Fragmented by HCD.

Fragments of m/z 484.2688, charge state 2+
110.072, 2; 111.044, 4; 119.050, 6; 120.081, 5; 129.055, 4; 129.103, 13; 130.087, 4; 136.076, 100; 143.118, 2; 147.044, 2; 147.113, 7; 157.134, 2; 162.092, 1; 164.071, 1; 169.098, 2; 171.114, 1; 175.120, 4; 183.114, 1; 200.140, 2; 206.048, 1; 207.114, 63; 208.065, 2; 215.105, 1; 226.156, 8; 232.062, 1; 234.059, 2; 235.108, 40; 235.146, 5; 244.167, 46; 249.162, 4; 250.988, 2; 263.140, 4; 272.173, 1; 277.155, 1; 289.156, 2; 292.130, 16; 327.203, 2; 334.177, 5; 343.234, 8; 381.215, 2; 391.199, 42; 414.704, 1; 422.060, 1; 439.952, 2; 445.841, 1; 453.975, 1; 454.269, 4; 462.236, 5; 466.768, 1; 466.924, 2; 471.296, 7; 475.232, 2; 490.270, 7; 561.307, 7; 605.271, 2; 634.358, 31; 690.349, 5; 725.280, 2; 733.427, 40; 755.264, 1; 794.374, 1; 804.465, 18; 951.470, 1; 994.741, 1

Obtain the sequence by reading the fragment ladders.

The uncharged mass of the precursor at m/z 484.2688 (2+) is 966.523 Da.

From the C-terminus, the y series, with water plus one proton (19.018) as its origin:
y1 147.113: +128.095 = K
y2 244.167: +97.054 = P
y3 343.234: +99.067 = V
y4 471.296: +128.062 = Q
y5 634.358: +163.062 = Y
y6 733.427: +99.069 = V
y7 804.465: +71.038 = A
Gap between the last y ion and the whole peptide (MH+): 163.07 = Y

The b series goes from the N-terminus, and its starting value is a proton (1.007):
b2 235.108: +234.101 = a gap consistent with A + Y, or F + S, or H + P
b3 334.177: +99.069 = V

Record: peptide YAVYQVPK, matched; mass 966.517 Da, calculated.

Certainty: high
Ion assignments:
147.113 → y(1)
244.167 → y(2)
343.234 → y(3)
471.296 → y(4)
634.358 → y(5)
733.427 → y(6)
804.465 → y(7)
235.108 → b(2)
334.177 → b(3)
129.103 → y(1)-H2O
130.087 → y(1)-NH3
226.156 → y(2)-H2O
454.269 → y(4)-NH3
207.114 → a(2)
143.118 → int. AV-CO
171.114 → int. AV
235.146 → int. VY-CO
263.140 → int. VY
292.130 → int. YQ
391.199 → int. VYQ
462.236 → int. AVYQ
490.270 → int. VYQV
136.076 → immonium Y